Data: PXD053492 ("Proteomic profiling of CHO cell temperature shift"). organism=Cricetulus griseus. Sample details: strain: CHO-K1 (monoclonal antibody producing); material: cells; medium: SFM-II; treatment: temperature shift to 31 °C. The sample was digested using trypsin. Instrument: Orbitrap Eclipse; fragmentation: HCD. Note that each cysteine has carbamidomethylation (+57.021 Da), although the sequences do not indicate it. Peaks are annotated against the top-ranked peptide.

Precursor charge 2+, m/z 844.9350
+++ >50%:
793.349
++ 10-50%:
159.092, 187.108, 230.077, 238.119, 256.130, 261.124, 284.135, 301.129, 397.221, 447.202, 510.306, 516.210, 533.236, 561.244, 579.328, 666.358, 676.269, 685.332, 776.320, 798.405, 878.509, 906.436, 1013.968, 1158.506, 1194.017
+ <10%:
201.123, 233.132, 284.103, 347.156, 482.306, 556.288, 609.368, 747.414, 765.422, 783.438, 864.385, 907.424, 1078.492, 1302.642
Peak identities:
m/z 159.092: W immonium
m/z 187.108: b2
m/z 256.130: b3-H2O
m/z 347.156: y3
m/z 397.221: internal-LPW
m/z 447.202: internal-PYW
m/z 510.306: internal-LPWL
m/z 516.210: y4-NH3
m/z 533.236: y4
m/z 561.244: internal-PYWN
m/z 676.269: internal-PYWND
m/z 765.422: b7-H2O
m/z 776.320: y6-NH3
m/z 783.438: b7
m/z 793.349: y6
m/z 878.509: b8-H2O
m/z 906.436: y7
m/z 1302.642: y10
Peptide call: VSSLPWLLPYWNDV 90%
Modified residues: none | Formula: C83H117N17O21 | Calculated mass: 1687.8610 Da | Mass error: -3.3 ppm | Bond coverage: 6 of 13 | Observed mass: 1687.855 Da | Peptide ends: one end was not made by the enzyme | Order not shown by the fragments: V1-S2, S3-L4, P5-L7, P9-Y10, N12-V14